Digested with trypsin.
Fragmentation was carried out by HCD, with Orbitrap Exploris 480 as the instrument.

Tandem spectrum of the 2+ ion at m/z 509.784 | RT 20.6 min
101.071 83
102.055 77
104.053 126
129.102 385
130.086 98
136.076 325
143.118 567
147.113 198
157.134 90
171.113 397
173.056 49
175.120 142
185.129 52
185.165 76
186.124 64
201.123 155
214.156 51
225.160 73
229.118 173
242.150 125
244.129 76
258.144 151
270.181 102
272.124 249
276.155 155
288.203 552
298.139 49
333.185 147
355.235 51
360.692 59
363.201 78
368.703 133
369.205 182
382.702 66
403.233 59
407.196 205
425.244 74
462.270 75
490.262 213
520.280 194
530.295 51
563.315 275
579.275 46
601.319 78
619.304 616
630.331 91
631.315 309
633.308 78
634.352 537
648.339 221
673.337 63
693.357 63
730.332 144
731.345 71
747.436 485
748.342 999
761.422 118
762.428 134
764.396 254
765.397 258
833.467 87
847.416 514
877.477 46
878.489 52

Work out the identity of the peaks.
175.120  y1 +R
288.203  y2 +L
462.270  y4 +SS
563.315  y5 +T
634.352  y6 +A
747.436  y7 +I
173.056  b2 +DG
272.124  b3 +V
244.129  a3
270.181  internal GVI

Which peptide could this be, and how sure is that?
DGVIATSSLR [90%]